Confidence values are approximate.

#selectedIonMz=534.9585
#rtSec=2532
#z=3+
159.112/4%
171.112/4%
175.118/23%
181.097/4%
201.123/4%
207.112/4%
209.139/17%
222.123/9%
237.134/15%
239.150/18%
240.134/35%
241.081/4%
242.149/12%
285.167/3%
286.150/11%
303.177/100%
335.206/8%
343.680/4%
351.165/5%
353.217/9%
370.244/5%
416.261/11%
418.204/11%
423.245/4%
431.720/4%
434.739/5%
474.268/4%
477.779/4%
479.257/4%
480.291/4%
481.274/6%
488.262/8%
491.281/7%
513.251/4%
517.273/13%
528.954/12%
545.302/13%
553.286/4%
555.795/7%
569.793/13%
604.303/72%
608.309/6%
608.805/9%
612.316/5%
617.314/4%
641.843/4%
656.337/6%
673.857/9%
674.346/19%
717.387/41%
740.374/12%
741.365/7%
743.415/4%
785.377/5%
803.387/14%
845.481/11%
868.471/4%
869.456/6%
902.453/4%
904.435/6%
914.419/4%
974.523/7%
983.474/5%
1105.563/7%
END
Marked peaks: 303.177 = y2, 604.303 = y5, 717.387 = y6, 240.134 = b2-NH3, 175.118 = y1, 239.150 = b2-H2O, 517.273 = y4, 528.954 = precursor-H2O^3, 740.374 = b6-H2O, 242.149 = int LQ, 286.150 = y2-NH3, 845.481 = y7, 418.204 = y3, 673.857 = y11^2, 608.805 = y10-NH3^2, 353.217 = b3-NH3, 974.523 = y8, 1105.563 = y9, 741.365 = b6-NH3, 491.281 = b8-H2O^2, 481.274 = b4-NH3, 608.309 = y10-H2O^2, 869.456 = b7-NH3, 612.316 = b5-NH3, 434.739 = b7-H2O^2, 370.244 = b3, 553.286 = y9^2, 423.245 = y7^2, 480.291 = b4-H2O, 868.471 = b7-H2O, 201.123 = int LS, 617.314 = y10^2, 641.843 = b11-H2O^2, 479.257 = y8-NH3^2, 285.167 = y2-H2O
Best match: QKLQMEKLSVDQR, 0.99
Modifications: none
Formula: C67H119N21O22S
Theoretical neutral mass: 1601.8559 Da
Mass error: -1.4 ppm
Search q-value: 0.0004
Source protein: Non-muscle myosin II heavy chain (Q8SWQ7)
Location: 968-980
Neutral mass: 1601.854 Da

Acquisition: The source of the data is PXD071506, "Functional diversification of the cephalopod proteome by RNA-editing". The study covers Homo sapiens and Doryteuthis pealeii. Digestion enzyme: trypsin. Instrument: Orbitrap Exploris 480 (fragmentation by HCD).